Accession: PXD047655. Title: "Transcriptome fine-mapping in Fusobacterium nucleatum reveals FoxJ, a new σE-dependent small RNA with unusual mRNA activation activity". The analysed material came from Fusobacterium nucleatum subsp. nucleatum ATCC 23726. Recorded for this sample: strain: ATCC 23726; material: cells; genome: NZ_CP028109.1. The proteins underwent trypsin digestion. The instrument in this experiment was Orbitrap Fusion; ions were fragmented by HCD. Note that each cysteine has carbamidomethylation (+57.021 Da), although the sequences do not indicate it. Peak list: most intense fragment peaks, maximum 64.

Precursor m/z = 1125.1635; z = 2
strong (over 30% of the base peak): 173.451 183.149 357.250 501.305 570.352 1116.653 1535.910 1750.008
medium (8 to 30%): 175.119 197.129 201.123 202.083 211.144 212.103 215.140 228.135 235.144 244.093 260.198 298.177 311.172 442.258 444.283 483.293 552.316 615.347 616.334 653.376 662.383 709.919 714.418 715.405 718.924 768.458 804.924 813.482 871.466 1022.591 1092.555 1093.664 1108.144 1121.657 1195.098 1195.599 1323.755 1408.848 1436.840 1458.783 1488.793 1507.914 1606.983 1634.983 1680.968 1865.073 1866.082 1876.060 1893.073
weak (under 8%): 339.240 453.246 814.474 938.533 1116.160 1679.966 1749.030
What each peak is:
* 260.198 = y2
* 357.250 = y3
* 444.283 = y4
* 501.305 = y5
* 615.347 = y6
* 714.418 = y7
* 813.482 = y8
* 1679.966 = y16
* 442.258 = b3
* 570.352 = b4
* 1022.591 = b8
* 1121.657 = b9
* 1323.755 = b11
* 662.383 = b11²⁺
* 1436.840 = b12
* 718.924 = b12²⁺
* 1535.910 = b13
* 768.458 = b13²⁺
* 1634.983 = b14
* 1749.030 = b15
* 1893.073 = b17
* 339.240 = y3-H2O
* 483.293 = y5-H2O
* 653.376 = b11-H2O²⁺
* 709.919 = b12-H2O²⁺
* 1876.060 = b17-NH3
* 938.533 = b17-NH3²⁺
* 1093.664 = a9
* 1408.848 = a12
* 1507.914 = a13
* 1606.983 = a14
* 1865.073 = a17
* 1116.160 = precursor-H2O²⁺
* 1116.653 = precursor-NH3²⁺
* 183.149 = PI-CO internal
* 197.129 = TL-H2O internal
* 201.123 = VT internal
* 211.144 = PI internal
* 212.103 = PN internal
* 215.140 = TL internal
* 228.135 = NL internal
* 298.177 = SPI internal
* 453.246 = PNLQ internal
* 552.316 = PNLQV internal
* 1680.968 = y16 M+1
* 1866.082 = a17 M+1
Peptide candidates:
  RVWKPNLQVTTLVVNGSPIK: 0.99
Formula: C103H173N29O27
Precursor mass error: +3.1 ppm
Intensity explained: 75%
Bonds covered: 12 of 19
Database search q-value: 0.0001
Protein: Large ribosomal subunit protein bL28 (rpmB, Q8RDR9)
Stretches of unproven order: R1-W3, P5-Q8, I19-K20